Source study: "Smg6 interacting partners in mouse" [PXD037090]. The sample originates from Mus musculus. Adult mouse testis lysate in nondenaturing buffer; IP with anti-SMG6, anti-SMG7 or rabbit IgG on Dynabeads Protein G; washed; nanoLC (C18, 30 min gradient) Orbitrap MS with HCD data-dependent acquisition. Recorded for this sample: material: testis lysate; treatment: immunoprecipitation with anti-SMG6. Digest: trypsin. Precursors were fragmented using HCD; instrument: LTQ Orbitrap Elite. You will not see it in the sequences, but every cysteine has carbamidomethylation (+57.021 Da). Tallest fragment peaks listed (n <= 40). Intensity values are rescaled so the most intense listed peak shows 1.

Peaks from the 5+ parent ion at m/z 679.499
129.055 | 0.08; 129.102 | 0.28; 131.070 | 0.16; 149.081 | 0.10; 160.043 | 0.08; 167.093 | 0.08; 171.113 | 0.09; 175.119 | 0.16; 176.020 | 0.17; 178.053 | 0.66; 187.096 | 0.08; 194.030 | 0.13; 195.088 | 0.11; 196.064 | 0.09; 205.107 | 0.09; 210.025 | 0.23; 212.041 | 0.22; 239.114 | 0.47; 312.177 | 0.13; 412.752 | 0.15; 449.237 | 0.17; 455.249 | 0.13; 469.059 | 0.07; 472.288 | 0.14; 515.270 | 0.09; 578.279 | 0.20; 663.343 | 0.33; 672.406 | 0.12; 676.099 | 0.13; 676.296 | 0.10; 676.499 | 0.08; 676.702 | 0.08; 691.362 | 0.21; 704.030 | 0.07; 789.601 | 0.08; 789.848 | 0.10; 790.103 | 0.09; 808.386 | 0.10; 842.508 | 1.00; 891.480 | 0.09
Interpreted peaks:
  239.114 b2
  691.362 y5
  578.279 y4
  449.237 y3
  175.119 y1
  676.099 parent-NH3^5
  312.177 y2
  676.296 parent-NH3^5 13C
  808.386 y13++
  891.480 y7
  676.499 parent-NH3^5 13C2
  676.702 parent-NH3^5 13C3
Leading candidate: THTGEKPYECDDCGKTFTQSCSLLEHHR (fairly high, 90%)
Modifications: only the fixed ones | Calculated monoisotopic mass: 3392.4609 Da | Intensity explained: 28% | Bonds covered: 8 of 27 | Organism: Mus musculus | Measured neutral mass: 3392.459 Da | Residues the ladder does not order: T1-H2, T3-K15, T16-C21, S22-L23